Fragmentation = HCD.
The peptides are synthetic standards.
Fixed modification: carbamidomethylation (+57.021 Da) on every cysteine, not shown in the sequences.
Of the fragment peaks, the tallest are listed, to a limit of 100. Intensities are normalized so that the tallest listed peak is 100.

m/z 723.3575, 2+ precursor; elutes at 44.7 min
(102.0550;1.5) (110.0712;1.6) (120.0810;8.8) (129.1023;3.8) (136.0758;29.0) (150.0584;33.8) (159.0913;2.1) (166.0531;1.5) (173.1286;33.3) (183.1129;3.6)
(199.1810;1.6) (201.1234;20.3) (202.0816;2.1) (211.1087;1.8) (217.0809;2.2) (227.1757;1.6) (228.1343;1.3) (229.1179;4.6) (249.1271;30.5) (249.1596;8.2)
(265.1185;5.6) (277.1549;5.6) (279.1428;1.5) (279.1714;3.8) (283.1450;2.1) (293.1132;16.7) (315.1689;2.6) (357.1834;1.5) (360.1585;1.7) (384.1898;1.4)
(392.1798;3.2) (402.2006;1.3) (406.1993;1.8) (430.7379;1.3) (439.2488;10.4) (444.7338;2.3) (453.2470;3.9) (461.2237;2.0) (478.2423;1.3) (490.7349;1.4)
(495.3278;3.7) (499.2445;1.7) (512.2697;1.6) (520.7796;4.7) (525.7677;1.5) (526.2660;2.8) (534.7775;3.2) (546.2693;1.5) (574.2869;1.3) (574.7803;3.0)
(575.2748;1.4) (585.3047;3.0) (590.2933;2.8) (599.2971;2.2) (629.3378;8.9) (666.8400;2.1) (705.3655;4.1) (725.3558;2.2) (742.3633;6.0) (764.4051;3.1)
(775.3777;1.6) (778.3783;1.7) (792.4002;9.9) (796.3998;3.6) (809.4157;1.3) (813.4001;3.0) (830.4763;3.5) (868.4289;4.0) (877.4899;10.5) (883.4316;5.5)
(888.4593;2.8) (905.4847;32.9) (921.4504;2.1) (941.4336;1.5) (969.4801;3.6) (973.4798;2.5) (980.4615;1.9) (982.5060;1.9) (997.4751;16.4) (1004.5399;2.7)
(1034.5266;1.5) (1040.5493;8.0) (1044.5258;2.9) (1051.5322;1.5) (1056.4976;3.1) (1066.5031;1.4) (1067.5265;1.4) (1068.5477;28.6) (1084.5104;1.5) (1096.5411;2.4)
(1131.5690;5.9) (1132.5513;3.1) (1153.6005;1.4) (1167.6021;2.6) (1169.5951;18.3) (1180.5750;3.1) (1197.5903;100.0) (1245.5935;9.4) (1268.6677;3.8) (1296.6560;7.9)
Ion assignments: y1 +M 150.0584, y2 +V 249.1271, y7 973.4798, y8 +A 1044.5258, y10 +NS 1245.5935, b2 +SL 201.1234, b3 +N 315.1689, b4 +S 402.2006, b6 +AR 629.3378, b7 +Y 792.4002, b8 +L 905.4847, b8 2+ 453.2470, b9 +Y 1068.5477, b9 2+ 534.7775, b10 +E 1197.5903, b10 2+ 599.2971, b11 +V 1296.6560, y3-H2O 360.1585, y7-H2O 2+ 478.2423, b2-H2O 183.1129, b4-H2O 384.1898, b7-NH3 775.3777, b8-NH3 888.4593, b8-NH3 2+ 444.7338, b9-H2O 2+ 525.7677, b9-NH3 2+ 526.2660, b10-NH3 1180.5750, b10-H2O 2+ 590.2933, a2 173.1286, a7 764.4051, a8 877.4899, a9 1040.5493, a10 1169.5951, a11 1268.6677, int. NS 202.0816, int. EV-H2O 211.1087, int. LN 228.1343, int. EV 229.1179, int. YL-CO 249.1596, int. YE-CO 265.1185, int. YL 277.1549, int. YE 293.1132, int. YEV 392.1798, int. LYE 406.1993, imm. E 102.0550, imm. Y 136.0758
Match: SLNSARYLYEVM
Confidence in the match: 99%
Modifications: none
Elemental formula: C64H100N16O20S
Error: -1.1 ppm
Matched intensity: 75%
Stretches of unproven order: S1-L2